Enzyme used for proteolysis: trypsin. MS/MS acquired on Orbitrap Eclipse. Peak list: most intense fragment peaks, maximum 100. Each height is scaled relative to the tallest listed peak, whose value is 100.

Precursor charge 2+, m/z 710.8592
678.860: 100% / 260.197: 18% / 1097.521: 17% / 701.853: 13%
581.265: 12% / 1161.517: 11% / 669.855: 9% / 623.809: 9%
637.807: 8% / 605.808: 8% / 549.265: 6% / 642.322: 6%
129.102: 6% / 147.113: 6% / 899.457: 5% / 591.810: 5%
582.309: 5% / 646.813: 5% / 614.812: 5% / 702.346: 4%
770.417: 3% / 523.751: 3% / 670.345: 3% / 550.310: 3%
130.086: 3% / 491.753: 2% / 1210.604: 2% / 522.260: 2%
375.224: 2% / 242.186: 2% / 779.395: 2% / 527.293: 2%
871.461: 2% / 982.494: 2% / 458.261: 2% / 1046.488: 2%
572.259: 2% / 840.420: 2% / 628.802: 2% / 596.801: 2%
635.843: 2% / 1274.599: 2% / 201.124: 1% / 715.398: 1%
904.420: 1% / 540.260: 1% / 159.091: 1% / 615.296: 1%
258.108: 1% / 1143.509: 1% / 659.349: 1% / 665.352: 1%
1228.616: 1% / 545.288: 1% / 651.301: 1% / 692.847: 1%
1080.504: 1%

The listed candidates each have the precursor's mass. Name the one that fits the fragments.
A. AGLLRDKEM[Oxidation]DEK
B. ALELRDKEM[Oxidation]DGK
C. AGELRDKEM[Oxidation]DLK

Selected: C, AGELRDKEM[Oxidation]DLK. Series b and y, matched ions: 3 for A, 3 for B and 18 for C.

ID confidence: 0.99
Ion assignments: 129.10: y1-H2O, 130.09: y1-NH3, 147.11: y1, 242.19: y2-H2O, 258.11: b3, 260.20: y2, 375.22: y3, 458.26: y4-CH4SO, 522.26: y4, 523.75: b9^2, 527.29: b5, 550.31: y9-CH4SO^2, 572.26: b10-H2O^2, 581.27: b10^2, 582.31: y9^2, 628.80: b11-H2O^2, 637.81: b11^2, 642.32: b6, 651.30: y5, 678.86: parent-CH4SO^2, 701.85: parent-H2O^2, 702.35: parent-NH3^2, 715.40: y6-CH4SO, 770.42: b7, 779.40: y6, 871.46: a8, 899.46: b8, 982.49: b9-CH4SO, 1046.49: b9, 1097.52: b10-CH4SO, 1143.51: b10-H2O, 1161.52: b10, 1210.60: b11-CH4SO, 1274.60: b11